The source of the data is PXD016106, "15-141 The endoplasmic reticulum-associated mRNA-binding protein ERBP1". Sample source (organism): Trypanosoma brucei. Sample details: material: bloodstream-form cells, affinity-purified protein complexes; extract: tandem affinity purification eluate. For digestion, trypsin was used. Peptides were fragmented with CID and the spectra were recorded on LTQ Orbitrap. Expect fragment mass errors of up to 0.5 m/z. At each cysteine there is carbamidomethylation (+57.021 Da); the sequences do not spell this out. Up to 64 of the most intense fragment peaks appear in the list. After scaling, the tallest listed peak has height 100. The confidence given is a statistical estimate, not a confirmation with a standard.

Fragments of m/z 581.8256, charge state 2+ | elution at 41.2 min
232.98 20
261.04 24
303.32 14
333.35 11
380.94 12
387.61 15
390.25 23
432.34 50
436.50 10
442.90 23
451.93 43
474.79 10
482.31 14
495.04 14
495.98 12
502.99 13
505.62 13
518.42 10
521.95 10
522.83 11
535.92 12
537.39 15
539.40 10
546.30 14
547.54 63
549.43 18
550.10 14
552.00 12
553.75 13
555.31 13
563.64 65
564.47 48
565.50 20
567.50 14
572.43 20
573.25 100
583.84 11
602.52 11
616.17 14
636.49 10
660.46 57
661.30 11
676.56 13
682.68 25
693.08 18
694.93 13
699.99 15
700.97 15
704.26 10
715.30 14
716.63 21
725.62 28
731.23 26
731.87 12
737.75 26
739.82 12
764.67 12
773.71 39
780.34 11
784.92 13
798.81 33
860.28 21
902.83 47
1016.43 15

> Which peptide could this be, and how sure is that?
LFEIIDERK (confidence 99%)

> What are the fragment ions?
  303.32 y2
  432.34 y3
  547.54 y4
  660.46 y5
  773.71 y6
  902.83 y7
  451.93 y7^2
  261.04 b2
  390.25 b3
  1016.43 b8
  573.25 prec-18^2
  661.30 y5 isotope

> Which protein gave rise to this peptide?
Kinesin-like protein (Tb10.61.1750, Q388B7), residues 597 to 605.